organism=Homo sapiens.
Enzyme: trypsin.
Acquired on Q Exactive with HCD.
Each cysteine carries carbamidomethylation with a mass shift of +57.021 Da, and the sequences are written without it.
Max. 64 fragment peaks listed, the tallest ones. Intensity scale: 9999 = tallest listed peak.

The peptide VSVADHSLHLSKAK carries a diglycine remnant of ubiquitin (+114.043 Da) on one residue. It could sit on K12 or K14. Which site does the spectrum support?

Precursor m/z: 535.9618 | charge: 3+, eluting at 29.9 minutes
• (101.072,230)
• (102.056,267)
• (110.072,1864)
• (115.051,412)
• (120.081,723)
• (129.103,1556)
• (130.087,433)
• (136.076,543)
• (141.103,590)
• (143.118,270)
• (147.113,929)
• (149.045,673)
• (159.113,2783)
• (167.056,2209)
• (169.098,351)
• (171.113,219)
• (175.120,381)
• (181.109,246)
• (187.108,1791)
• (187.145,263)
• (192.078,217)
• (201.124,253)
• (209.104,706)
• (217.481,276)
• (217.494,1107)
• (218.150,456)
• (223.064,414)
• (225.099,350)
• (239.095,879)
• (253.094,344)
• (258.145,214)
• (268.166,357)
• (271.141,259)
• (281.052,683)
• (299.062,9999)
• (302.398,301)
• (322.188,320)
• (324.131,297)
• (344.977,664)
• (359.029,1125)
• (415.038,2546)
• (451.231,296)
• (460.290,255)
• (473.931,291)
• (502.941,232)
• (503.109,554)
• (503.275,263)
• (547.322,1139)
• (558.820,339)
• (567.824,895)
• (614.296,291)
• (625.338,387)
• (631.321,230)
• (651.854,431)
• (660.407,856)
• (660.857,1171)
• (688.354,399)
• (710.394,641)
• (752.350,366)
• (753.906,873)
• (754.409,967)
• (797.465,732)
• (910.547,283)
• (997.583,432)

VSVADHSLHLSK(+114.04)AK, modified at K12. Judged by y1 at 147.113 and y2 at 218.150, the fit is to K12 and not to K14.

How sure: 99%
Peaks accounted for: imm(H) 110.072, y1-H2O 129.103, y1-NH3 130.087, y1 147.113, a2 159.113, b2-H2O 169.098, b2 187.108, y2-NH3 201.124, y2 218.150, SVA internal 258.145, b3-H2O 268.166, ADH internal 324.131, y3 460.290, y12+++ 473.931, y13+++ 502.941, y13+++ 13C 503.275, y4 547.322, y9-H2O++ 558.820, y9++ 567.824, y10++ 625.338, y11-H2O++ 651.854, y5 660.407, y11++ 660.857, y12++ 710.394, y13++ 753.906, y13++ 13C 754.409, y6 797.465, y7 910.547, y8 997.583